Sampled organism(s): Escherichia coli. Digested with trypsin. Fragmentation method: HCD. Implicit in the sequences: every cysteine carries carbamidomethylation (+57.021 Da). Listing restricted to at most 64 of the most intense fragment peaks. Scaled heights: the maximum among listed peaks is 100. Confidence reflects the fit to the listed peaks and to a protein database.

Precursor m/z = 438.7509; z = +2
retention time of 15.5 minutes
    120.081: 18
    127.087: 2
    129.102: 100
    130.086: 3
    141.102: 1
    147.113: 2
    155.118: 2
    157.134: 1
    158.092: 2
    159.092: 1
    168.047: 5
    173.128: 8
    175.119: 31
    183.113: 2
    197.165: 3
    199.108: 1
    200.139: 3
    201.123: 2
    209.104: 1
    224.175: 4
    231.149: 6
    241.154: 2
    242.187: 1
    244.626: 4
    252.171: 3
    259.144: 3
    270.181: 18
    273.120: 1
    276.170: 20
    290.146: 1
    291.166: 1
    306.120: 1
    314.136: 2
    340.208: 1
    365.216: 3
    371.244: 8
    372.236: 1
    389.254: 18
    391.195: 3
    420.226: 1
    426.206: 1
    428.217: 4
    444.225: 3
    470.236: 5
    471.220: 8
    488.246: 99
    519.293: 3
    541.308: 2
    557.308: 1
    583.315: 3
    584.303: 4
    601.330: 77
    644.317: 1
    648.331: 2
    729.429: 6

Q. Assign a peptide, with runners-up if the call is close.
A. FKLPTDR - very strong

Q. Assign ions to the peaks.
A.
imm F: 120.081
y1-NH3: 158.092
y1: 175.119
PT internal: 199.108
KL internal: 242.187
y4 2+: 244.626
b2-NH3: 259.144
y2-NH3: 273.120
b2: 276.170
y2: 290.146
PTD internal: 314.136
y6 2+: 365.216
b3-H2O: 371.244
b3: 389.254
y3: 391.195
y4-H2O: 470.236
y4-NH3: 471.220
y4: 488.246
y5-H2O: 583.315
y5-NH3: 584.303
y5: 601.330
y6: 729.429

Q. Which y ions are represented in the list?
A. y1, y2, y3, y4, y5 and y6.